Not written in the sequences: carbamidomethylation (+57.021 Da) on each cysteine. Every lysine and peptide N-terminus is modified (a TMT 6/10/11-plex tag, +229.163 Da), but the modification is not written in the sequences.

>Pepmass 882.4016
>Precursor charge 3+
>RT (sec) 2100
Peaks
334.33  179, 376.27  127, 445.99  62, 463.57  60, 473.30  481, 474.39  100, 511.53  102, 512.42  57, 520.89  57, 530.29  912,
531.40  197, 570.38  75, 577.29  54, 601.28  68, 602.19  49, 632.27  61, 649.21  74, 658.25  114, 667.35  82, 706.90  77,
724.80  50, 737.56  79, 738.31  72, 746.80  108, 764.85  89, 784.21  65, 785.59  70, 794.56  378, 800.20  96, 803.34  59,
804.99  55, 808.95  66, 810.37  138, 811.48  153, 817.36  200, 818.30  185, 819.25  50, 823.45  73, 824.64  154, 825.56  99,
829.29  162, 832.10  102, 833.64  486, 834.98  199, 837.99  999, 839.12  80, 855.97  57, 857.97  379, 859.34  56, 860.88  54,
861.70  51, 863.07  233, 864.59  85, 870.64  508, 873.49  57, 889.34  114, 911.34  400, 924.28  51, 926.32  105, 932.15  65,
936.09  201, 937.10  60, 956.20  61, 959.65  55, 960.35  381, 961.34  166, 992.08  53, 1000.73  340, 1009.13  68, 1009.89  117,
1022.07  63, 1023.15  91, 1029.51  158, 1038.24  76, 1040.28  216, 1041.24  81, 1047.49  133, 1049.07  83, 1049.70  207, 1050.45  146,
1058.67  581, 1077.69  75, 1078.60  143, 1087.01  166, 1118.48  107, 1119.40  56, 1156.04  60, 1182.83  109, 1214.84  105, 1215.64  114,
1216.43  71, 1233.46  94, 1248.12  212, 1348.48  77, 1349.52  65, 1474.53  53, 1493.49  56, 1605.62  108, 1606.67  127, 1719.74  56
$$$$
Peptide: SEGEGEAASADDGSLNTS(ph)GAGPK (confidence 90%); or SEGEGEAASADDGSLNT(ph)SGAGPK (confidence 5%)
These differ only in where the modification sits.
Modifications: phosphorylation on S18 | Molecular formula: C98[13C]8H172N27[15N]2O47P | Mass error: -2.9 ppm | Backbone bonds with an ion: 16 of 22 | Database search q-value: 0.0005 | Protein: BRISC and BRCA1-A complex member 1 (BABAM1, Q9NWV8) | Residues: 49-71 | Organism: Homo sapiens | Order not shown by the fragments: S1-E4, G5-A7, G13-S14
Marked peaks, taking the likeliest candidate:
m/z 376.27: y1
m/z 473.30: y2
m/z 474.39: y2 isotope
m/z 520.89: y8(2+)
m/z 530.29: y3
m/z 531.40: y3 isotope
m/z 577.29: y9(2+)
m/z 601.28: y4
m/z 632.27: b4
m/z 649.21: y11(2+)
m/z 658.25: y5
m/z 706.90: y12(2+)
m/z 746.80: b14(2+)
m/z 764.85: y13(2+)
m/z 794.56: y15-H3PO4(2+) or b15-H2O(2+)
m/z 800.20: b6-H2O or y14(2+)
m/z 803.34: b15(2+)
m/z 889.34: b7
m/z 911.34: b17(2+)
m/z 926.32: y7
m/z 960.35: b8
m/z 961.34: b8 isotope
m/z 1009.89: b20-H3PO4(2+)
m/z 1023.15: b19(2+) or y20-H3PO4(2+)
m/z 1047.49: b9
m/z 1058.67: b20(2+)
m/z 1087.01: b21(2+)
m/z 1118.48: b10
m/z 1119.40: b10 isotope
m/z 1156.04: y22-H2O(2+)
m/z 1233.46: b11
m/z 1348.48: b12
m/z 1349.52: b12 isotope
m/z 1474.53: b14-H2O
m/z 1605.62: b15
m/z 1606.67: b15 isotope
m/z 1719.74: b16

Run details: The sample was prepared from Homo sapiens. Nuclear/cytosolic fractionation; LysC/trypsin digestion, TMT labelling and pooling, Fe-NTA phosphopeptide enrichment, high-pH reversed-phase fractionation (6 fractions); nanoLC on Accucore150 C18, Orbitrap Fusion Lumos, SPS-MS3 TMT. Protease for the digest: trypsin. Mass spectrometer: Orbitrap Fusion Lumos. Fragmentation method: CID. Fragment tolerance: 0.5 m/z.